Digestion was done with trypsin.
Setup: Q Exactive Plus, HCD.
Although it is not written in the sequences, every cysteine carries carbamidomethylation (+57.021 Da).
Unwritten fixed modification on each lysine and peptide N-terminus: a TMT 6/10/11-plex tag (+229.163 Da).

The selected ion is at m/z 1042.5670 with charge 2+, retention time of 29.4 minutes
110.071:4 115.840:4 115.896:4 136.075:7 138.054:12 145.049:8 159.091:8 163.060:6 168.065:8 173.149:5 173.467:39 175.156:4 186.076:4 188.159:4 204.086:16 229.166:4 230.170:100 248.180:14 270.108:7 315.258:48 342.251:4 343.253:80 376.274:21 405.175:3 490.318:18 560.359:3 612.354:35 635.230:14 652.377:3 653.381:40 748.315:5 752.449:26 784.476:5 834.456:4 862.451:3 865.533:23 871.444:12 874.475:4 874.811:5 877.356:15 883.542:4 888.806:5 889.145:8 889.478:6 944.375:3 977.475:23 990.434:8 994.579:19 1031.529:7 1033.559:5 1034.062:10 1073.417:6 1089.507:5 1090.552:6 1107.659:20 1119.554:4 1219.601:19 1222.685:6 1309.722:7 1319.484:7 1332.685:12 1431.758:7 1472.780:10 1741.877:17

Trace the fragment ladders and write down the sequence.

Charge 2+ and m/z 1042.5670 put the neutral mass of the precursor at 2083.119 Da.

With water plus a proton (19.018) as the starting point, the y ladder from the C-terminus reads:
y1 376.274: +357.256 = K(+229.16)
y2 490.318: +114.044 = N
y3 653.381: +163.063 = Y
y4 752.449: +99.068 = V
y5 865.533: +113.084 = L/I
y6 994.579: +129.046 = E
y7 1107.659: +113.080 = L/I
y8 1222.685: +115.026 = D
y9 1309.722: +87.037 = S
y10 1472.780: +163.058 = Y
y 1741.877: +269.097 = unidentified residues
From the end of the y ladder to the whole peptide (MH+): 342.25 = L/I with the terminal +229.16

b series | from N-terminus | start H+ (1.007):
b1 343.253: +342.246 = L/I with the terminal +229.16
b 612.354: +269.101 = unidentified residues
b 862.451: +250.097 = perhaps S + Y (order unknown)
b 977.475: +115.024 = D
b 1090.552: +113.077 = L/I
b 1219.601: +129.049 = E
b 1332.685: +113.084 = L/I
b 1431.758: +99.073 = V
Subtract the last b ion from the whole peptide (MH+, less water): 634.36 = unidentified residues

Reading, N- to C-terminus: L{269.101}YSDLELVYNK (unresolved stretches are given as masses). L stands for leucine or isoleucine, which have the same mass.

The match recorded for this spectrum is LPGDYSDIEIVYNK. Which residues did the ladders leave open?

269.101 Da is PGD, whose residues add up to 269.101.
Peptide mass: 2083.124 Da (calculated).

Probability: 99%
Fragment annotation: {"376.274": "y1", "490.318": "y2", "653.381": "y3", "752.449": "y4", "865.533": "y5", "994.579": "y6", "1107.659": "y7", "1222.685": "y8", "1309.722": "y9", "1472.780": "y10", "1741.877": "y13", "871.444": "y13++", "343.253": "b1", "612.354": "b4", "862.451": "b6", "977.475": "b7", "1090.552": "b8", "1219.601": "b9", "1332.685": "b10", "1431.758": "b11", "315.258": "a1", "834.456": "a6", "1033.559": "prec-H2O++", "1034.062": "prec-NH3++", "270.108": "int. PGD", "635.230": "int. PGDYSD", "136.075": "imm(Y)", "230.170": "cleaved tag"}